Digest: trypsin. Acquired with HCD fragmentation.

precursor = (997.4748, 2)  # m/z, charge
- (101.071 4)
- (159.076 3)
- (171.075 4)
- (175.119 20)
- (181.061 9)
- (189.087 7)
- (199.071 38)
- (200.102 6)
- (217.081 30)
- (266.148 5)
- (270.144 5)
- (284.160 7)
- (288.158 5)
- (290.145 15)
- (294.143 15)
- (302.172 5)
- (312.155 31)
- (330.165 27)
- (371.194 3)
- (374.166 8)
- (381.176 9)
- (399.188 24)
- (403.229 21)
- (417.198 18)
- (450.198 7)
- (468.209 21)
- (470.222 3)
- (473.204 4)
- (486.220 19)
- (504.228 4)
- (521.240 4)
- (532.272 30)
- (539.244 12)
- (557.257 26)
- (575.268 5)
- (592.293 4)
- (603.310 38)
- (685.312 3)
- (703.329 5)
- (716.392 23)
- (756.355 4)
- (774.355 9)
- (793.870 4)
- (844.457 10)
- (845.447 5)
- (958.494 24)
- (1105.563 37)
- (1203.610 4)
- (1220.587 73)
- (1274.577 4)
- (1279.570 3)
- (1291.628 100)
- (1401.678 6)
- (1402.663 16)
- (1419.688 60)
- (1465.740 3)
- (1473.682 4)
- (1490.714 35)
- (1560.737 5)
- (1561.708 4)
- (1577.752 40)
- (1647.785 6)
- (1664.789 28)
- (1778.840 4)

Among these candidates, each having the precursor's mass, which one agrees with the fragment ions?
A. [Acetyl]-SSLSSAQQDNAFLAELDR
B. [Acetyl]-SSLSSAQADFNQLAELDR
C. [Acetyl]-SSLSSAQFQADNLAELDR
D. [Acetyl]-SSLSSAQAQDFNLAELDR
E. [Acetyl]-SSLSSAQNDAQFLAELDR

Select B ([Acetyl]-SSLSSAQADFNQLAELDR).

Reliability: 0.99
Ions assigned: 175.119 is y1, 290.145 is y2, 403.229 is y3, 532.272 is y4, 603.310 is y5, 716.392 is y6, 844.457 is y7, 958.494 is y8, 1105.563 is y9, 1220.587 is y10, 1291.628 is y11, 1419.688 is y12, 1490.714 is y13, 1577.752 is y14, 1664.789 is y15, 217.081 is b2, 330.165 is b3, 417.198 is b4, 504.228 is b5, 575.268 is b6, 703.329 is b7, 774.355 is b8, 1401.678 is y12-18, 1402.663 is y12-17, 1560.737 is y14-17, 199.071 is b2-18, 312.155 is b3-18, 399.188 is b4-18, 486.220 is b5-18, 557.257 is b6-18, 685.312 is b7-18, 756.355 is b8-18, 189.087 is a2, 302.172 is a3, 159.076 is internal SA, 200.102 is internal AQ, 270.144 is internal SLS-18, 288.158 is internal SLS, 374.166 is internal SSAQ, 101.071 is Imm-Q